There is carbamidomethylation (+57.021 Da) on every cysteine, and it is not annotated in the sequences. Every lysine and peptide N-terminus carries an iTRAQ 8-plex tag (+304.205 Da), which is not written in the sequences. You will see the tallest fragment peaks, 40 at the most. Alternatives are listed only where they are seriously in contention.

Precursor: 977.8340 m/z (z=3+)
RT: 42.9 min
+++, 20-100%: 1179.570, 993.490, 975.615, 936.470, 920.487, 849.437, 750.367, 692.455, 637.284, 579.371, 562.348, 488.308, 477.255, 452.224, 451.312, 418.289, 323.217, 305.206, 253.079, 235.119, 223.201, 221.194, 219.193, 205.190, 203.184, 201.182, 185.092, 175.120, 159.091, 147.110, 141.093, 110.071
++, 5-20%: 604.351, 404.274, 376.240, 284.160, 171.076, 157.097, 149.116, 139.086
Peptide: GDCIVSGWGTTSEGGSTPSVLQK 99%
Chemical formula: C111[13C]14H203N33[15N]2O43S
Calculated monoisotopic mass: 2930.4905 Da
Cleavages seen: 11 of 22
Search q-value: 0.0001
Residues whose order the peaks leave open: G1-D2, G9-T17, P18-V20
Marked peaks: [(975.615, "y6"), (451.312, "y1"), (849.437, "b5"), (692.455, "y3"), (159.091, "imm. W"), (750.367, "b4"), (579.371, "y2"), (488.308, "y6²⁺"), (993.490, "b7"), (477.255, "b2"), (1179.570, "b8"), (936.470, "b6"), (562.348, "y2-NH3"), (637.284, "b3"), (185.092, "PS internal"), (157.097, "PS-CO internal"), (284.160, "PSV internal")]

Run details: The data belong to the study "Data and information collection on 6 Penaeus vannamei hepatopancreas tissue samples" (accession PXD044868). The material is from Penaeus vannamei. Proteins were subjected to digestion with trypsin. Instrument of acquisition: Q Exactive HF.